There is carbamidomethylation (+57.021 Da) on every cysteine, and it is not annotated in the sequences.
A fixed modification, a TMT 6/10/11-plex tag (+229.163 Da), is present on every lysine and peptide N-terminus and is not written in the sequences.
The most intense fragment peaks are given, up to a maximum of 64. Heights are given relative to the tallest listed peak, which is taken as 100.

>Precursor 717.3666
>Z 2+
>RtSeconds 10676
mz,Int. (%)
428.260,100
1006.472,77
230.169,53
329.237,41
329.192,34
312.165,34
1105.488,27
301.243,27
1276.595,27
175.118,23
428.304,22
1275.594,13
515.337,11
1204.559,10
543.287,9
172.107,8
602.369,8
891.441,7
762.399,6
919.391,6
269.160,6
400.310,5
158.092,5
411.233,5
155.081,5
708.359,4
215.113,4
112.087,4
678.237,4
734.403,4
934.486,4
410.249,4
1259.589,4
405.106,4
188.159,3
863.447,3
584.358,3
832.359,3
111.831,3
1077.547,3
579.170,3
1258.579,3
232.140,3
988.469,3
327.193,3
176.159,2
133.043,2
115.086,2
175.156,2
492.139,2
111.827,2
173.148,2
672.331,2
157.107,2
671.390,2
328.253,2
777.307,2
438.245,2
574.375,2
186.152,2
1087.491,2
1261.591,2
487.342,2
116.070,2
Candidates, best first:
#1 VVSSCEDVPGR 0.99
Molecular formula: C56[13C]4H101N16[15N]O21S
Precursor error: +0.2 ppm
Matched intensity: 82%
Backbone bonds with an ion: 10 of 10
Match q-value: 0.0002
Residues the ladder does not order: none
Ions assigned: 112.087 (immonium R-NH3); 133.043 (immonium C(cam)); 155.081 (PG internal); 157.107 (y(1)-H2O); 158.092 (y(1)-NH3); 175.118 (y(1)); 215.113 (y(2)-NH3); 230.169 (intact tag); 232.140 (y(2)); 301.243 (a(1)); 312.165 (y(3)-NH3); 329.192 (y(3)); 329.237 (b(1)); 400.310 (a(2)); 405.106 (CED internal); 410.249 (y(4)-H2O); 411.233 (y(4)-NH3); 428.260 (y(4)); 428.304 (b(2)); 487.342 (a(3)); 492.139 (SCED internal); 515.337 (b(3)); 543.287 (y(5)); 574.375 (a(4)); 584.358 (b(4)-H2O); 602.369 (b(4)); 672.331 (y(6)); 708.359 (p-H2O++); 734.403 (a(5)); 762.399 (b(5)); 832.359 (y(7)); 863.447 (a(6)); 891.441 (b(6)); 919.391 (y(8)); 1006.472 (b(7)); 1105.488 (y(10))

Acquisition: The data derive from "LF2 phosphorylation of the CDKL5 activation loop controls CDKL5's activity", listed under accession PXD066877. The sample analysed here came from Chlamydomonas reinhardtii. Sample details: method: TMT 6-plex, Q Exactive Plus. Proteolytic enzyme: trypsin. The method of fragmentation was HCD.